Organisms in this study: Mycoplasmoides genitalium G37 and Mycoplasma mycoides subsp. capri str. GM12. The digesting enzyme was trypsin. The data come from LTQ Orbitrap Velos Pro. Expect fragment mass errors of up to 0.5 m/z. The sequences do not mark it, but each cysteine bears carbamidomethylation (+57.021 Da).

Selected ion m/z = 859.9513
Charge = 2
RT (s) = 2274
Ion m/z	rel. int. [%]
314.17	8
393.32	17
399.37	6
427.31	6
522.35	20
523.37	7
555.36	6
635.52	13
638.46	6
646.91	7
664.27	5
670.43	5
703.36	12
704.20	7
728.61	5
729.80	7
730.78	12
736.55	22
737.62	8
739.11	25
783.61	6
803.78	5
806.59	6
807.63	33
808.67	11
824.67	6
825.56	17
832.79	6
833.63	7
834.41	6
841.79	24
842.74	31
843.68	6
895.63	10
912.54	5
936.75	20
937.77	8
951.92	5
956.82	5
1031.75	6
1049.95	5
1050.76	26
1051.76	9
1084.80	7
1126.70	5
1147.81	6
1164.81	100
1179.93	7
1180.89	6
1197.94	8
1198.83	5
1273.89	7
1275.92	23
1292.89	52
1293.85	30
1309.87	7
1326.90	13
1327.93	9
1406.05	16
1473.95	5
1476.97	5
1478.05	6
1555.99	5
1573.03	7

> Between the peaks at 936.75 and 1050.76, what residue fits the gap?
The spacing comes out at 114.01. That corresponds to asparagine (N), residue mass 114.04.

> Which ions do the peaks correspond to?
y3 +FVK 393.32; y4 +E 522.35; y5 +L 635.52; y6 +T 736.55; y7 +A 807.63; y8 +E 936.75; y9 +N 1050.76; y10 +N 1164.81; y11 +Q 1292.89; y12 +L 1406.05; y13 +A 1476.97; y13++ 739.11; y14++ +E 803.78; b3 +LEA 314.17; b4 +L 427.31; b5 +Q 555.36; b7 +NN 783.61; b8 +E 912.54; b10 +AT 1084.80; b11 +L 1197.94; b12 +E 1326.90; b13 +F 1473.95; b14 +V 1573.03; y10-NH3 1147.81; y11-NH3 1275.92; b8-NH3 895.63; b11-H2O 1179.93; b12-NH3 1309.87; b14-NH3 1555.99; a4 399.37; y4 M+1 523.37; y6 M+1 737.62; y7 M+1 808.67; y8 M+1 937.77; y9 M+1 1051.76; b11 M+1 1198.83; y11 M+1 1293.85; b12 M+1 1327.93

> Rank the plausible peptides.
* LEALQNNEATLEFVK	0.99

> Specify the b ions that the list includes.
b3, b4, b5, b7, b8, b10, b11, b12, b13 and b14.

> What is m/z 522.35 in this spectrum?
m/z 522.35 represents y4, namely the last 4 residues (EFVK), charge 1+.